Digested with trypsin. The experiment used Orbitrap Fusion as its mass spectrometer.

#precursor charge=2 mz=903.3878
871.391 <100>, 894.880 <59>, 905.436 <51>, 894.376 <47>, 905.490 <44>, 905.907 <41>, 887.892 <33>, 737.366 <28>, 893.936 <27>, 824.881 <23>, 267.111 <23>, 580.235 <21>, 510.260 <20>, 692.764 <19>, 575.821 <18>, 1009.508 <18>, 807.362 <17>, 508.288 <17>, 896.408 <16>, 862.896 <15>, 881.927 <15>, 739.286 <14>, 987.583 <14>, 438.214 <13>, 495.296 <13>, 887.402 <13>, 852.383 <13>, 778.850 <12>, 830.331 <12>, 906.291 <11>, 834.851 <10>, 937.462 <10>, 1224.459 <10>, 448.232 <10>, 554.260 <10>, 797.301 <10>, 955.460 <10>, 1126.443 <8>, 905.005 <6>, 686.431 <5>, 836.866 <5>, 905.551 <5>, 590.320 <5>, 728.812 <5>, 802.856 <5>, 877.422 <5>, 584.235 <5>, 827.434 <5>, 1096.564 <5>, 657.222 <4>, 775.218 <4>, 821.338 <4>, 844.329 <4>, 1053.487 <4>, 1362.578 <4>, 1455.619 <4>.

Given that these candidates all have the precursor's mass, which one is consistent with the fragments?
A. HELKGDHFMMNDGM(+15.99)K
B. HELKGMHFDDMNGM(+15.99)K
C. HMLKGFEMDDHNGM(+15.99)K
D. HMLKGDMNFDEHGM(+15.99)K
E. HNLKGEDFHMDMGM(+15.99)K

A = HELKGDHFMMNDGM(+15.99)K. Tally of matched b and y ions: 7 for A, 5 for B, 3 for C, 3 for D and 3 for E.

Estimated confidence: 0.85
Other candidates: HELKGDHFM(+15.99)MNDGMK (confidence 0.10)
Interpreted peaks for the first candidate: 267.11 -> b2, 508.29 -> b4, 580.24 -> y5, 802.86 -> y14-CH4SO++, 821.34 -> b14-H2O++, 830.33 -> b14++, 834.85 -> y14++, 871.39 -> prec-CH4SO++, 894.38 -> prec-H2O++, 894.88 -> prec-NH3++, 1126.44 -> y9, 1224.46 -> y10-NH3, 1362.58 -> y12-CH4SO, 1455.62 -> b12